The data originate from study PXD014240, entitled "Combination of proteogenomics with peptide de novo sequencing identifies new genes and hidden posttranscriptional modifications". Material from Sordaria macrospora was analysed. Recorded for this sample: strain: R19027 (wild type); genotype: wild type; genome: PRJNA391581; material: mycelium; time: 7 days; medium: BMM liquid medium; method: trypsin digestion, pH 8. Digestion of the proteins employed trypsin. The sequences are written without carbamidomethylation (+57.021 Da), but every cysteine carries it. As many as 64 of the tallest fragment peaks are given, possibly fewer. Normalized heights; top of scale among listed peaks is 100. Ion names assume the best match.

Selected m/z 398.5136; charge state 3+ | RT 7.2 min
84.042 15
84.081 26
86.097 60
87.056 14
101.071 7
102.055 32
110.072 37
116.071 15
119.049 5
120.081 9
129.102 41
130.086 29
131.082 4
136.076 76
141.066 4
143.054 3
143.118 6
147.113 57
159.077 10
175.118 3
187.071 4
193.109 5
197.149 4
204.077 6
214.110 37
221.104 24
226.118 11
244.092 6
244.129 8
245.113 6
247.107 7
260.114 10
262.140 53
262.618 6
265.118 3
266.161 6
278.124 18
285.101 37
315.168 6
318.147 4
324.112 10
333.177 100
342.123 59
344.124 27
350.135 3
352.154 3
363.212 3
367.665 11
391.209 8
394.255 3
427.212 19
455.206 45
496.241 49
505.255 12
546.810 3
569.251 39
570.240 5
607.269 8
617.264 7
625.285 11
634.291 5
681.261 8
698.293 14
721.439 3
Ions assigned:
ion	m/z
y(3)	333.18
Y immonium	136.08
L/I immonium	86.10
b(3)	342.12
y(1)	147.11
y(2)	262.14
y(4)	496.24
b(4)	455.21
y(1)-H2O	129.10
b(5)	569.25
H immonium	110.07
b(2)	285.10
E immonium	102.06
y(1)-NH3	130.09
K-NH3 immonium	84.08
b(2)-CH4SO	221.10
a(4)	427.21
b(3)-CH4SO	278.12
b(6)	698.29
N immonium	87.06
b(5)-CH4SO	505.26
y(5)	625.29
internal AD-CO	159.08
b(3)-H2O	324.11
y(5)-H2O	607.27
b(4)-CH4SO	391.21
y(2)-H2O	244.13
b(6)-NH3	681.26
y(2)-NH3	245.11
y(3)-H2O	315.17
internal NE	244.09
b(6)-CH4SO	634.29
internal M(+15.99)GL	318.15
internal AD	187.07
b(2)++	143.05
internal YAD	350.14
Candidate sequences:
#1 HM(+15.99)GLNEYADK | confident
Modifications: oxidation on M2 | Calculated monoisotopic mass: 1192.5183 Da | Precursor error: +0.6 ppm | Bond coverage: 8 of 9 | Neutral mass: 1192.519 Da | Residues whose order the peaks leave open: H1-M2